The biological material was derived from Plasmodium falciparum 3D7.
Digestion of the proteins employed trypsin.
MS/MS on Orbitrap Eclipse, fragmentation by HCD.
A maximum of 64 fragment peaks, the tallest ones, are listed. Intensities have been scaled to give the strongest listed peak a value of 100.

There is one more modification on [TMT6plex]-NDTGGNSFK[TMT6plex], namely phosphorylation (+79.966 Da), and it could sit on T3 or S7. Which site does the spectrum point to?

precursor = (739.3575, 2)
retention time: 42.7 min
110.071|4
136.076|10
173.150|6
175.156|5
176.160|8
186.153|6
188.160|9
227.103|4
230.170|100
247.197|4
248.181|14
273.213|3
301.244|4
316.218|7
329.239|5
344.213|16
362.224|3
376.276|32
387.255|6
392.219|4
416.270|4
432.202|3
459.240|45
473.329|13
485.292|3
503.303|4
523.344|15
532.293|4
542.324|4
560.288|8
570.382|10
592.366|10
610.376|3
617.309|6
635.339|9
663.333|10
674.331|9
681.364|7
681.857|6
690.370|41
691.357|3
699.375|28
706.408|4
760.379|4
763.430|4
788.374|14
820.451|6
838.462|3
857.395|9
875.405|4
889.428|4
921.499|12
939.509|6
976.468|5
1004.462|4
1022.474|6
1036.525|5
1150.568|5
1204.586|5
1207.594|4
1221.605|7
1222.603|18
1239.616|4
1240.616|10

Placement on S7 fits b3 at 560.288, b5 at 674.331 and b6 at 788.374; placement on T3 does not. site: S7 | peptide: [TMT6plex]-NDTGGNS[Phospho]FK[TMT6plex].

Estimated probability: 0.99
Fragment matches: 376.276 is y1; 523.344 is y2; 344.213 is b1; 459.240 is b2; 560.288 is b3; 617.309 is b4; 674.331 is b5; 788.374 is b6; 592.366 is y3-H3PO4; 706.408 is y4-H3PO4; 763.430 is y5-H3PO4; 820.451 is y6-H3PO4; 921.499 is y7-H3PO4; 1036.525 is y8-H3PO4; 857.395 is b7-H3PO4; 1004.462 is b8-H3PO4; 316.218 is a1; 532.293 is a3; 760.379 is a6; 690.370 is precursor-H3PO4^2; 230.170 is tag ion